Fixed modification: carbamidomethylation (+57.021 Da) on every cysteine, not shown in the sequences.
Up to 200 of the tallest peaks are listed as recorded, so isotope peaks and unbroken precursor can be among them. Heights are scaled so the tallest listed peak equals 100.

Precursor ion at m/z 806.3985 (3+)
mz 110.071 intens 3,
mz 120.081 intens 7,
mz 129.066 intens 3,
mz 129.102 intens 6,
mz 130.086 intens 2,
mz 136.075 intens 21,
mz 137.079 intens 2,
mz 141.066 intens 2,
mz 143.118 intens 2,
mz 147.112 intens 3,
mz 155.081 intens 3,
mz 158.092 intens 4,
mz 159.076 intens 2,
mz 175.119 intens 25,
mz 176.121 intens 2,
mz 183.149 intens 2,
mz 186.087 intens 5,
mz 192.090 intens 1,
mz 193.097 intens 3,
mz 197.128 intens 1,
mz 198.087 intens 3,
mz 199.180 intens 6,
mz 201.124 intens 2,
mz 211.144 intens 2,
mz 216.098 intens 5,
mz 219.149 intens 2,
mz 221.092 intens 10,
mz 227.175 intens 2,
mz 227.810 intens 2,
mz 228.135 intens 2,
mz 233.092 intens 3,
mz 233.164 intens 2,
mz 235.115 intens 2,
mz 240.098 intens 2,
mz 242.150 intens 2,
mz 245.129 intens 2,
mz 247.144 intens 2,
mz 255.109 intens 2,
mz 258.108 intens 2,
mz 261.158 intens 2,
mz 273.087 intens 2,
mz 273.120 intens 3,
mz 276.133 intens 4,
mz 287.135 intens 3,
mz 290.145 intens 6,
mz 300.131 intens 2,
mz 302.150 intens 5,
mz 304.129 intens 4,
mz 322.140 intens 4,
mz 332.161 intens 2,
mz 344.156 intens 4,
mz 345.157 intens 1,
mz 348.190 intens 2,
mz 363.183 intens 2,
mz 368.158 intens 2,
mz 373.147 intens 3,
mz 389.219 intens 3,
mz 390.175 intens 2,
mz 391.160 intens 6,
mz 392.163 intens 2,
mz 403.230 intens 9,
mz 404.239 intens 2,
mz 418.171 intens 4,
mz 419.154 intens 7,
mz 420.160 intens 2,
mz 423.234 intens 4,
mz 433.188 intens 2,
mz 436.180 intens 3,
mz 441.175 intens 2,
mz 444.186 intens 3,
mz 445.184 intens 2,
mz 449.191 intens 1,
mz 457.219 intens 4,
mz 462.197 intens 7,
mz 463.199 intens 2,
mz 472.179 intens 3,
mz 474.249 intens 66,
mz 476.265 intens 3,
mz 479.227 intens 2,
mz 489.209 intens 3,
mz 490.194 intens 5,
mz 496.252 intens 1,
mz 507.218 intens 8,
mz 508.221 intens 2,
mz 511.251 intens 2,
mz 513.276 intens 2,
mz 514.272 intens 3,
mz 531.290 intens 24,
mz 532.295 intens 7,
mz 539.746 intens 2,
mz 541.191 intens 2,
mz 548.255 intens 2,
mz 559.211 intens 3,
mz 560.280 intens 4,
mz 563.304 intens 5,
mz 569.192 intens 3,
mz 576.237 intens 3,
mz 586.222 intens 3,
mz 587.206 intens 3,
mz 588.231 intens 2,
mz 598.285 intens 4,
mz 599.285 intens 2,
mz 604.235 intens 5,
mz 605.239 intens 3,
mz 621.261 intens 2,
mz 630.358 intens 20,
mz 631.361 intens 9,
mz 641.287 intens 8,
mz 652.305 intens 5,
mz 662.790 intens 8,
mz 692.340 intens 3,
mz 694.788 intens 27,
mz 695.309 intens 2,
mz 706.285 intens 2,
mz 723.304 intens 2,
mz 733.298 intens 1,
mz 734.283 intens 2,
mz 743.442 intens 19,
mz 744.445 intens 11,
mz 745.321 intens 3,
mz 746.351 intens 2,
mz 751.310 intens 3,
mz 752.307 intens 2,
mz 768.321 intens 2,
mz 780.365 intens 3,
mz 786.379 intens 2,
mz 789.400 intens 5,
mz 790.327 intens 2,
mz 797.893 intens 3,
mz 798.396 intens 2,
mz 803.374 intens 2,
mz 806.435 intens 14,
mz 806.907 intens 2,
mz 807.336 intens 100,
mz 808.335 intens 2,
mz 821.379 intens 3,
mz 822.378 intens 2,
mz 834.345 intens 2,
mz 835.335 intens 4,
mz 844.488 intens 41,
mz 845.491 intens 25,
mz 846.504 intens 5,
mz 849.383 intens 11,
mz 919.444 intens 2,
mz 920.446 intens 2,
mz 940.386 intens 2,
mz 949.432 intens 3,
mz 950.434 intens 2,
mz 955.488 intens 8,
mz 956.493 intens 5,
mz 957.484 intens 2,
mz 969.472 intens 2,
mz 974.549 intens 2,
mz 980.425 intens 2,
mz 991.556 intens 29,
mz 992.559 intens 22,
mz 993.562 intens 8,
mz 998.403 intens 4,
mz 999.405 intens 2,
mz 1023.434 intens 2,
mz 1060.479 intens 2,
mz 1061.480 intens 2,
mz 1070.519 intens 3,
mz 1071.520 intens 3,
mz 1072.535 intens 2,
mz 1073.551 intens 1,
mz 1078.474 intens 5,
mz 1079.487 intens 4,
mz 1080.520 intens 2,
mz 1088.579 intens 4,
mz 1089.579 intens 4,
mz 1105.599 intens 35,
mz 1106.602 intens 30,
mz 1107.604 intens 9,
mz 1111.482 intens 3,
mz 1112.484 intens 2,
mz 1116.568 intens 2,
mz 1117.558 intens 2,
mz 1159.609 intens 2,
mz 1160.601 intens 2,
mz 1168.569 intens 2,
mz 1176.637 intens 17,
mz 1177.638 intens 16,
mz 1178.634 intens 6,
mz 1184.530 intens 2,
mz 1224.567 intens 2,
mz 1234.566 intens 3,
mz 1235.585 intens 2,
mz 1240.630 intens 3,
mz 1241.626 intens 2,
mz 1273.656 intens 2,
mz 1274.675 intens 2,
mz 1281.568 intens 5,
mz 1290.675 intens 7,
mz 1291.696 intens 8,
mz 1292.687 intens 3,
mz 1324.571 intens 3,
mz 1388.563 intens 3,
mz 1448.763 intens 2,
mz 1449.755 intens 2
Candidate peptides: {"HPLQSEEQEVGIDPLFSYSNK": "probable"}
Elemental formula: C107H161N27O37; Neutral mass: 2416.174 Da
Identified fragments: 110.071: imm. H | 120.081: imm. F | 129.102: y1-H2O+ | 130.086: y1-NH3+ | 136.075: imm. Y | 137.079: imm. Y iso1 | 147.112: y1+ | 235.115: b2+ | 261.158: y2+ | 348.190: y3+ | 476.265: b4+ | 511.251: y4+ | 539.746: b9++ | 563.304: b5+ | 598.285: y5+ | 599.285: y5+ iso1 | 692.340: b6+ | 780.365: b14++ | 803.374: b7-H2O+ | 821.379: b7+ | 822.378: b7+ iso1 | 919.444: y16-NH3++ | 949.432: b8+ | 950.434: b8+ iso1 | 955.488: y8+ | 956.493: y8+ iso1 | 1060.479: b9-H2O+ | 1061.480: b9-H2O+ iso1 | 1070.519: y9+ | 1071.520: y9+ iso1 | 1078.474: b9+ | 1079.487: b9+ iso1 | 1234.566: b11+ | 1240.630: y11+ | 1241.626: y11+ iso1
Probable co-eluting peptide: YGTNANFTLVQLDR [z=2] - 175.119: y1+ | 221.092: b2+ | 290.145: y2+ | 322.140: b3+ | 403.230: y3+ | 436.180: b4+ | 507.218: b5+ | 531.290: y4+ | 621.261: b6+ | 630.358: y5+ | 743.442: y6+ | 844.488: y7+ | 991.556: y8+ | 1105.599: y9+ | 1176.637: y10+ | 1290.675: y11+

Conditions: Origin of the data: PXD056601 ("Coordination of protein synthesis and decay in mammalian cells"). Taxonomy: Mus musculus. Proteins were digested with trypsin. Run on Orbitrap Exploris 480, fragmented with HCD.